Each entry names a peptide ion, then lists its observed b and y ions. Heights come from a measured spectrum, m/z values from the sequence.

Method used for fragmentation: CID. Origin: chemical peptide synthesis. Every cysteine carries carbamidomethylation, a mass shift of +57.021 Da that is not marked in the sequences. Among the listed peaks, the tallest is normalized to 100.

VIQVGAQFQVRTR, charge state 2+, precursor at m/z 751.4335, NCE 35
213.160 5 b2
276.167 25 y2
341.218 100 b3
403.735 5 y6^2
432.268 8 y3
440.287 15 b4
467.764 12 y7^2
497.308 8 b5
503.283 18 y8^2
531.336 8 y4
531.794 32 y9^2
568.345 15 b6
581.328 45 y10^2
645.357 88 y11^2
659.395 20 y5
696.404 10 b7
701.899 43 y12^2
806.463 25 y6
843.472 18 b8
934.522 15 y7
971.531 10 b9
1005.559 18 y8
1062.580 58 y9
1070.599 18 b10
1161.649 18 y10
1226.700 25 b11
1289.707 8 y11
1327.748 45 b12

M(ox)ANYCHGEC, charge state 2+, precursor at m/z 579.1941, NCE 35
179.048 40 y1
219.080 65 b2
331.605 8 y5^2
333.123 29 b3
470.158 18 y7^2
490.173 40 b8^2
496.186 19 b4
502.171 34 y4
656.217 8 b5
662.202 34 y5
793.276 13 b6
825.265 100 y6
850.297 23 b7
939.308 32 y7
979.340 94 b8
1010.345 11 y8

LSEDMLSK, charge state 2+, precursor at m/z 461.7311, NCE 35
147.113 2 y1
201.123 28 b2
234.145 8 y2
330.166 2 b3
347.229 5 y3
405.189 3 y7^2
445.193 5 b4
478.269 5 y4
576.233 8 b5
593.296 18 y5
689.317 4 b6
722.339 100 y6
776.349 2 b7
809.371 51 y7

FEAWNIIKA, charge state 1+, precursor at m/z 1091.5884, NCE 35
348.155 10 b3
444.318 3 y4
534.235 5 b4
558.361 32 y5
648.278 15 b5
744.440 100 y6
761.362 84 b6
815.477 49 y7
874.446 73 b7
944.520 3 y8
1002.541 6 b8

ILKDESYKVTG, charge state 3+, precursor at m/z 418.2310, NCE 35
177.087 4 y2
227.175 12 b2
276.155 1 y3
284.160 4 y5^2
300.174 2 b5^2
327.676 3 y6^2
343.690 7 b6^2
392.198 2 y7^2
404.250 10 y4
470.297 1 b4
489.269 3 b8^2
513.759 87 y9^2
538.803 11 b9^2
567.314 13 y5
570.301 100 y10^2
589.327 11 b10^2
599.340 3 b5
654.346 4 y6
686.372 2 b6
849.435 1 b7
898.415 3 y8

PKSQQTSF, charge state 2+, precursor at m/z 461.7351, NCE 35
166.086 100 y1
226.155 38 b2
253.118 85 y2
313.187 12 b3
335.680 15 b6^2
354.166 44 y3
379.196 65 b7^2
413.209 21 y7^2
441.246 47 b4
482.225 29 y4
569.304 53 b5
610.283 35 y5
670.352 91 b6
697.315 24 y6
757.384 91 b7
825.410 12 y7

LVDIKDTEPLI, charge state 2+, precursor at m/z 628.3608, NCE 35
213.160 14 b2
245.186 7 y2
285.186 2 b5^2
328.187 12 b3
342.239 63 y3
408.229 2 y7^2
441.271 11 b4
471.281 7 y4
506.271 63 b9^2
522.285 1 y9^2
562.814 76 b10^2
569.366 5 b5
571.819 16 y10^2
572.329 5 y5
684.393 6 b6
687.356 5 y6
785.440 13 b7
815.451 22 y7
914.483 100 b8
928.535 7 y8
1011.536 4 b9
1043.562 46 y9
1124.620 12 b10

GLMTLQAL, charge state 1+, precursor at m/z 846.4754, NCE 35
331.198 5 y3
403.201 4 b4
444.282 3 y4
516.285 23 b5
545.329 7 y5
644.344 28 b6
676.370 6 y6
715.381 100 b7